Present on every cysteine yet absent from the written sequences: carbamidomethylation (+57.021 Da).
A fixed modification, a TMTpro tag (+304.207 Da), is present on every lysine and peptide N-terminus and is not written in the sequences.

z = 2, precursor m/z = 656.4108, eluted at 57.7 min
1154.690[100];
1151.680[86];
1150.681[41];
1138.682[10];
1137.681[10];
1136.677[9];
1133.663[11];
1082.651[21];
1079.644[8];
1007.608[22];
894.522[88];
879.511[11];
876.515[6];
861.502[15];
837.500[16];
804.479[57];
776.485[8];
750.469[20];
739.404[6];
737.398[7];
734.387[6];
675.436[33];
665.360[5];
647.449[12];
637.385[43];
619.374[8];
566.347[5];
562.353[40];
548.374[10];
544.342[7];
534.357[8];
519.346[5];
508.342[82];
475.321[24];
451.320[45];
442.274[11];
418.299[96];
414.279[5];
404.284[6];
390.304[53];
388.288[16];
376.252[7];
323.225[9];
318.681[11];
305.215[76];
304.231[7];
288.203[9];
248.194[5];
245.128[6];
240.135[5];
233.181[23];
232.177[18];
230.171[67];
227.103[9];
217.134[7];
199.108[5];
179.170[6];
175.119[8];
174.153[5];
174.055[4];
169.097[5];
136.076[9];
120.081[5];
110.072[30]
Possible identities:
1. IGSLEGK | 99%
PTMs: only the fixed ones; Elemental formula: C46[13C]14H104N10[15N]4O17; Error: +1.2 ppm; Explained intensity: 52%; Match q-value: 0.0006; Source protein: Phosphatidylinositol 3-kinase catalytic subunit type 3 (PIK3C3, Q8NEB9); Residues: 23-29; Species: Homo sapiens; Precursor neutral mass: 1310.807 Da
Peak annotations: 305.215 (intact tag), 390.304 (a1), 418.299 (b1), 451.320 (y1), 475.321 (b2), 508.342 (y2), 534.357 (a3), 544.342 (b3-H2O), 562.353 (b3), 619.374 (y3-H2O), 637.385 (y3), 675.436 (b4), 750.469 (y4), 776.485 (a5), 804.479 (b5), 837.500 (y5), 861.502 (b6), 876.515 (y6-H2O), 894.522 (y6)

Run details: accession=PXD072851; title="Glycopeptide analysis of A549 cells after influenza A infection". The peptides result from digestion with trypsin. The spectra were recorded with HCD fragmentation.